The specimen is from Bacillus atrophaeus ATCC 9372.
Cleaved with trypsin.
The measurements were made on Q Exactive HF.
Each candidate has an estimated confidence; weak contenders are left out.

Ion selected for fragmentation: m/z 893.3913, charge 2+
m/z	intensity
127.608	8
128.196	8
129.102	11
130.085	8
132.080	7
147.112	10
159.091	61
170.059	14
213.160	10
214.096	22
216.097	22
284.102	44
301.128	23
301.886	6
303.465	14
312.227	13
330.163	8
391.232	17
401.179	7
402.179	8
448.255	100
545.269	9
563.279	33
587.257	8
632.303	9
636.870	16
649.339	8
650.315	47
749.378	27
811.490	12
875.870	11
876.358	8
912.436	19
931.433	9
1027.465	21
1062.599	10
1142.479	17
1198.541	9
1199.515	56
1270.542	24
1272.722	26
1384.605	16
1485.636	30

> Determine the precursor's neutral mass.
Result 1784.768 Da; calc: (m/z − 1.00728) × 2.

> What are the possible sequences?
WNTNAGDDYVSN[Deamidated]GPFK
P(correct): 99%
Close rivals: none

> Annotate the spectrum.
y1-H2O (129.102) | y1-NH3 (130.085) | y1 (147.112) | imm W (159.091) | int NT (216.097) | b2-NH3 (284.102) | b2 (301.128) | y3 (391.232) | b3 (402.179) | y4 (448.255) | y5 (563.279) | b5 (587.257) | y6-H2O (632.303) | y6 (650.315) | y7 (749.378) | y8 (912.436) | y9 (1027.465) | y10 (1142.479) | y11 (1199.515) | y12 (1270.542) | y13 (1384.605) | y14 (1485.636)

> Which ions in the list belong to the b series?
b2, b3 and b5.

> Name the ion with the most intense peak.
m/z 448.255 represents y4, namely the last 4 residues (GPFK), charge 1+.

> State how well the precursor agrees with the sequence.
From the calculated m/z, 893.3894, an error of +2.2 ppm follows.

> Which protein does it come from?
Oligopeptide ABC transporter (Binding lipoprotein) (BATR1942_03350, A0ABM5LUU7), residues 204 to 219.